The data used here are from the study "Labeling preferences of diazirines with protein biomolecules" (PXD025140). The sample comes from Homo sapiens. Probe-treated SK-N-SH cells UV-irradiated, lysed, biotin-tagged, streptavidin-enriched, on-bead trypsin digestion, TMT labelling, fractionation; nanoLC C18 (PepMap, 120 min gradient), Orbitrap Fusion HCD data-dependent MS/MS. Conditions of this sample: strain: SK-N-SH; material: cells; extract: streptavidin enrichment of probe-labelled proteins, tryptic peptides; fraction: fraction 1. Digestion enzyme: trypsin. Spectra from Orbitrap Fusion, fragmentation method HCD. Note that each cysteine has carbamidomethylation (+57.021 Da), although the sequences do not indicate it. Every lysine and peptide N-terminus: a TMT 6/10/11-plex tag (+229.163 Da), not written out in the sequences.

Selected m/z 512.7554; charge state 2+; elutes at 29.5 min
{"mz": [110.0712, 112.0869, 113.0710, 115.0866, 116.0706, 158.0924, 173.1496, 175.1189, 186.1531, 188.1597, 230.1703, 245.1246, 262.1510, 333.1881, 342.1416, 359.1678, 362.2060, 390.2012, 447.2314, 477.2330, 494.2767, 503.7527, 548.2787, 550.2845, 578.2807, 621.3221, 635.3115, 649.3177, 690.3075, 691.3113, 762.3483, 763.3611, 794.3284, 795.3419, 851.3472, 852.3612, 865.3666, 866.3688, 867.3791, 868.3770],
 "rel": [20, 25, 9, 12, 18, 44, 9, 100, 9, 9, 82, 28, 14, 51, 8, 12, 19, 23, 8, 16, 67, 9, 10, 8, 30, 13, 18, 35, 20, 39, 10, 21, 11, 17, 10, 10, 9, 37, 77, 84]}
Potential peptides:
#1 CSTANSR (99%)
Mods: only the fixed ones
Calculated mass: 1023.4970 Da
Precursor mass error: -0.8 ppm
Intensity explained: 49%
Cleavages seen: 6 of 6
Organism: Homo sapiens
Measured neutral mass: 1023.496 Da
Order taken from the database: none
Annotation: [(112.09, "immonium R-NH3"), (158.09, "y1-NH3"), (175.12, "y1"), (230.17, "cleaved tag"), (245.12, "y2-NH3"), (262.15, "y2"), (359.17, "y3-NH3"), (362.21, "a1"), (390.20, "b1"), (447.23, "y4"), (477.23, "b2"), (503.75, "prec-H2O^2+"), (548.28, "y5"), (550.28, "a3"), (578.28, "b3"), (621.32, "a4"), (635.31, "y6"), (649.32, "b4"), (763.36, "b5")]